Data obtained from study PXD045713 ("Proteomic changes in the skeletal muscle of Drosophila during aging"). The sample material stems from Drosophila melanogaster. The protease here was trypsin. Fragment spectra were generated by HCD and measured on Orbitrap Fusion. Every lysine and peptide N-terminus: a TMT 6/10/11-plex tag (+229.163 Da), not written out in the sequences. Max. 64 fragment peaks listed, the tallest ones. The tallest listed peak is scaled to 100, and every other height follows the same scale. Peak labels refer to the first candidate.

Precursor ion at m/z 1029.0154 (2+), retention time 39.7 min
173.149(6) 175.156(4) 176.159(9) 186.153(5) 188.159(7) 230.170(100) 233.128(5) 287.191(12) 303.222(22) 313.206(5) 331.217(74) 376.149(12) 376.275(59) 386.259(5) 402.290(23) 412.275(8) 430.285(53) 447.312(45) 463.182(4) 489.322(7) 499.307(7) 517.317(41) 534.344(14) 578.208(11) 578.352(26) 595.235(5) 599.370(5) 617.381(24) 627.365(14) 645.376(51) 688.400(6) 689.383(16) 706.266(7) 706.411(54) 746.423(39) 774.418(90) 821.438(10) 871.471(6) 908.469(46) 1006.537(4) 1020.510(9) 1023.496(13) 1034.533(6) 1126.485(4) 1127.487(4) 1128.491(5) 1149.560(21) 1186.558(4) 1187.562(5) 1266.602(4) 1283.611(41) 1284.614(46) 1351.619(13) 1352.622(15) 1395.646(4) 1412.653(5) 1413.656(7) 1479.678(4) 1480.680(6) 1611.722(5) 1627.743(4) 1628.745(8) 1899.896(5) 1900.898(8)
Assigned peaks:
376.275: y1
447.312: y2
578.352: y3
706.411: y4
821.438: y5
908.469: y6
1023.496: y7
1186.558: y8
1283.611: y9
1412.653: y10
1627.743: y12
331.217: b1
430.285: b2
517.317: b3
645.376: b4
774.418: b5
871.471: b6
1034.533: b7
1149.560: b8
1351.619: b10
1479.678: b11
688.400: y4-H2O
689.383: y4-NH3
412.275: b2-H2O
499.307: b3-H2O
627.365: b4-H2O
303.222: a1
402.290: a2
489.322: a3
617.381: a4
746.423: a5
1006.537: a7
1020.510: prec-NH3++
376.149: PYD internal
463.182: PYDS internal
578.208: PYDSD internal
706.266: PYDSDQ internal
230.170: intact tag
1187.562: y8 isotope
1284.614: y9 isotope
1352.622: b10 isotope
1413.656: y10 isotope
1480.680: b11 isotope
Call: TVSQEPYDSDQMAK
Est. probability: 99%
Other possibilities: -
Modifications: only the fixed ones | Mass error: -1.3 ppm | Protein: Vesicle-fusing ATPase 1 (comt, P46461) | Location: 106-119 | Protein's organism: Drosophila melanogaster | Neutral mass: 2056.016 Da | Residues the ladder does not order: none